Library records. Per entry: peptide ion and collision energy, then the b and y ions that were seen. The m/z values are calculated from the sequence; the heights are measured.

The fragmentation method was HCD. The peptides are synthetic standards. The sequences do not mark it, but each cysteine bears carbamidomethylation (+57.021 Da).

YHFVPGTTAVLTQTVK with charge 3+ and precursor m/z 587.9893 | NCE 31
147.113,"100" [y1]
246.181,"48" [y2]
274.137,"3" [b4^2]
301.130,"54" [b2]
322.663,"1" [b5^2]
345.213,"2" [y6^2]
347.229,"19" [y3]
351.174,"2" [b6^2]
394.747,"3" [y7^2]
401.698,"6" [b7^2]
448.198,"57" [b3]
475.287,"10" [y4]
487.740,"3" [b9^2]
537.274,"3" [b10^2]
547.266,"55" [b4]
576.335,"67" [y5]
608.351,"1" [y12^2]
644.319,"1" [b5]
689.419,"94" [y6]
701.341,"4" [b6]
788.488,"49" [y7]
808.428,"1" [b15^2]
859.525,"13" [y8]
903.436,"13" [b8]
960.572,"8" [y9]
974.473,"15" [b9]
1073.542,"4" [b10]
1186.625,"1" [b11]
1215.694,"2" [y12]

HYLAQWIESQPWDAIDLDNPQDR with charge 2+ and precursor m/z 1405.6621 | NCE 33
175.119,"56" [y1]
301.130,"76" [b2]
414.214,"28" [b3]
485.251,"31" [b4]
515.257,"38" [y4]
613.309,"40" [b5]
629.300,"100" [y5]
799.389,"24" [b6]
857.411,"41" [y7]
912.473,"34" [b7]
972.438,"20" [y8]
1128.547,"15" [b9]
1156.559,"59" [y10]
1256.606,"22" [b10]
1554.718,"60" [y13]
1898.852,"18" [y16]

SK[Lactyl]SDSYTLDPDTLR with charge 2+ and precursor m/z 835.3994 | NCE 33
175.119,"25" [y1]
288.155,"33" [b2]
288.203,"8" [y2]
375.187,"14" [b3]
389.251,"19" [y3]
490.214,"6" [b4]
601.330,"100" [y5]
716.357,"11" [y6]
829.441,"10" [y7]
930.489,"20" [y8]
1093.552,"11" [y9]
1180.584,"12" [y10]
1295.611,"11" [y11]
1382.643,"33" [y12]

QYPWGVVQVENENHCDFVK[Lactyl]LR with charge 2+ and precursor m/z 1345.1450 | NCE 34
175.119,"56" [y1]
288.203,"26" [y2]
389.182,"31" [b3]
488.319,"45" [y3]
734.456,"100" [y5]